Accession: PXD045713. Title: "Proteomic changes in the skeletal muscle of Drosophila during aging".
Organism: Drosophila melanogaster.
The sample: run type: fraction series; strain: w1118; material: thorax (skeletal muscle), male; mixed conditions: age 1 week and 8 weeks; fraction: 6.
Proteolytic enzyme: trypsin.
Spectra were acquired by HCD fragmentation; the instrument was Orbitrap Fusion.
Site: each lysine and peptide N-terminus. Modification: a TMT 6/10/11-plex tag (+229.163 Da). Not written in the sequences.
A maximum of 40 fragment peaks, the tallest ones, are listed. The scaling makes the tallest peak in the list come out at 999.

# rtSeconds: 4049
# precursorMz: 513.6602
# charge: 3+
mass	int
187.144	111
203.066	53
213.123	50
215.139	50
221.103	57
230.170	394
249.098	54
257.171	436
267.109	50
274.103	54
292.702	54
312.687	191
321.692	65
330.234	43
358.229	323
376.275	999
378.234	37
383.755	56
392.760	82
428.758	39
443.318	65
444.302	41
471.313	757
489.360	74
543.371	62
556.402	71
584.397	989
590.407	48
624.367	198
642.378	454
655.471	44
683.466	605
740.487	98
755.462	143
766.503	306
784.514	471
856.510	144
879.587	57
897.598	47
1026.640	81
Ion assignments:
376.28 → y1
257.17 → y2^2+
642.38 → y3
321.69 → y3^2+
755.46 → y4
378.23 → y4^2+
856.51 → y5
428.76 → y5^2+
358.23 → b1
471.31 → b2
584.40 → b3
683.47 → b4
784.51 → b5
897.60 → b6
1026.64 → b7
624.37 → y3-18
312.69 → y3-18^2+
766.50 → b5-18
879.59 → b6-18
330.23 → a1
443.32 → a2
556.40 → a3
655.47 → a4
187.14 → internal-TI-28
215.14 → internal-TI
249.10 → internal-EH-18
267.11 → internal-EH
230.17 → whole tag
Shortlist:
1) QLLVTIEHK, high, 99%
Mods: only the fixed ones | Chemical formula: C65[13C]8H125N15[15N]2O18 | Matched intensity: 91% | Bond coverage: 8 of 8 | Source protein: Caprin homolog (Capr, Q9I7D3) | Protein positions: 111-119 | Organism: Drosophila melanogaster | Neutral mass: 1537.959 Da | Order taken from the database: none